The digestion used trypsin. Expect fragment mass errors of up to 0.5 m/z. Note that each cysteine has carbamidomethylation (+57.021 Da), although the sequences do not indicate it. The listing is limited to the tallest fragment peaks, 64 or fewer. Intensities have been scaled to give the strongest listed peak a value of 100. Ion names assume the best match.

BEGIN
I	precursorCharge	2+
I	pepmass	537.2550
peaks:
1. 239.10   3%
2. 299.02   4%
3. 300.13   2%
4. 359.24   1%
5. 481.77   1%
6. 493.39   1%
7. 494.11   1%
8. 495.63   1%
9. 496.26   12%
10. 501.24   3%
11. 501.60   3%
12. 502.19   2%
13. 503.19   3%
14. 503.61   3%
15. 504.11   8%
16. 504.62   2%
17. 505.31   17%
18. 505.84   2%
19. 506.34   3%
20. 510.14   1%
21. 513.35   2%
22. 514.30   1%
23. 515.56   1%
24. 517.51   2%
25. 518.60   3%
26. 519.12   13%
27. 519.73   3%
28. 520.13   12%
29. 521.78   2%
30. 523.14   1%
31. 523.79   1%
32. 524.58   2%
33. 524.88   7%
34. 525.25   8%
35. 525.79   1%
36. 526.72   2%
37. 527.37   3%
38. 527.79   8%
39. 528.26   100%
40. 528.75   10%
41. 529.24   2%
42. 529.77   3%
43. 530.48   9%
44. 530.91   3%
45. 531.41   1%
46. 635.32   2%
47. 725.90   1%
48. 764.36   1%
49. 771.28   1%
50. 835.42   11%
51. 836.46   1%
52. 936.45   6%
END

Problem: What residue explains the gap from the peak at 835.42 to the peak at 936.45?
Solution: The spacing comes out at 101.03. That corresponds to threonine (T), residue mass 101.05.

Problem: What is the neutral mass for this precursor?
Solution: The calculation (m/z − 1.00728) × 2 returns 1072.495 Da.

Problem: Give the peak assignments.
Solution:
835.42	y7+
936.45	y8+
239.10	b2+
528.26	precursor-H2O++
836.46	y7+ iso1

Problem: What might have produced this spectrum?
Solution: HTAEM(+15.99)EALR
Assignment confidence: very strong

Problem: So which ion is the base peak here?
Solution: Identity of m/z 528.26: precursor-H2O++ - the whole peptide after loss of water.

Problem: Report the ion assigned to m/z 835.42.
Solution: m/z 835.42 corresponds to y7+, i.e. the last 7 residues (AEMEALR), charge 1+.

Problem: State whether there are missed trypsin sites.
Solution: The peptide contains none.

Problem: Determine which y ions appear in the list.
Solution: y7 and y8.